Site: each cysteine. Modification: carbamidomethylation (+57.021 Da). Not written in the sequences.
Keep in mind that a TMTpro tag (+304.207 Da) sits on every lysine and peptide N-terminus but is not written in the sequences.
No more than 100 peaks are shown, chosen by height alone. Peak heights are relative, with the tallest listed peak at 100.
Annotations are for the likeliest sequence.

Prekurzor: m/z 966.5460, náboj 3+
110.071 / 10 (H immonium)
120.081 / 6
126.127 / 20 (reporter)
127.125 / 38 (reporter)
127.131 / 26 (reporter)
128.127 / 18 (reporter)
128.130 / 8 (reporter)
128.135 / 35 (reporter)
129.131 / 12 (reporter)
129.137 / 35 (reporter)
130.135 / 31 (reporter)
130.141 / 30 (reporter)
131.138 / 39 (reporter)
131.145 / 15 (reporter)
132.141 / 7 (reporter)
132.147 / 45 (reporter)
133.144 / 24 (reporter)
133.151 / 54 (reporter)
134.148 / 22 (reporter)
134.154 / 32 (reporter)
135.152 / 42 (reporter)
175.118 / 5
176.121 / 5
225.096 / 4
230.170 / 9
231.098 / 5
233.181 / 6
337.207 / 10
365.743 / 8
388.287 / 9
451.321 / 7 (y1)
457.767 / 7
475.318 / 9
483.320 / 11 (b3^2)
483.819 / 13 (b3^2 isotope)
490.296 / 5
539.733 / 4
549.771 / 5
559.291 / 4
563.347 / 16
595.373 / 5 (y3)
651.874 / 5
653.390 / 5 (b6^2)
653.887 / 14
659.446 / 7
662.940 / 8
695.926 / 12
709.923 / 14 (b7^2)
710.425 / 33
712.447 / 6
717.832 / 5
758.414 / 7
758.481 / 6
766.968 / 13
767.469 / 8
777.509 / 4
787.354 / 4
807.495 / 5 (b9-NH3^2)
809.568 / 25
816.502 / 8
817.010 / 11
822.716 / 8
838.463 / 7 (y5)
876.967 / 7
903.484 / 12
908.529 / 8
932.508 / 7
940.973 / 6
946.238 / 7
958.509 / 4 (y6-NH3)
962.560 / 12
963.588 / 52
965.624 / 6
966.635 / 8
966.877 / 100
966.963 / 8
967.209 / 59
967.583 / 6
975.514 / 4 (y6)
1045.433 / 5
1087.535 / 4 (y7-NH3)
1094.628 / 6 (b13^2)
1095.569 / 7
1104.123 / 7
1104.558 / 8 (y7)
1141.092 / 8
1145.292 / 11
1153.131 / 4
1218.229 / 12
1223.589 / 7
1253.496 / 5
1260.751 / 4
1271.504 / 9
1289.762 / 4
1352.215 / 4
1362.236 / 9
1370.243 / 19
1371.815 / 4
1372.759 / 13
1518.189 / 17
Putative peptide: DIKPENLLVYEHQDGSK
Est. probability: 90%
Modified residues: only the fixed ones | Elemental formula: C111[13C]21H212N26[15N]6O39 | Monoisotopic mass: 2896.6116 Da | Precursor mass error: +1.6 ppm | Cleavages seen: 9 of 16 | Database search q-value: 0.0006 | Residues whose order the peaks leave open: D1-K3, P4-N6, L8-Y10, G15-S16

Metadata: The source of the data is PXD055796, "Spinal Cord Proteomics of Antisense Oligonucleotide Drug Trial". The biological source of the sample is Homo sapiens. Recorded for this sample: run type: fraction series; material: spinal cord tissue; extract: high-pH reversed-phase peptide fraction; fraction: 87. The peptides result from digestion with trypsin. Mass spectrometer Orbitrap Astral, fragmentation HCD.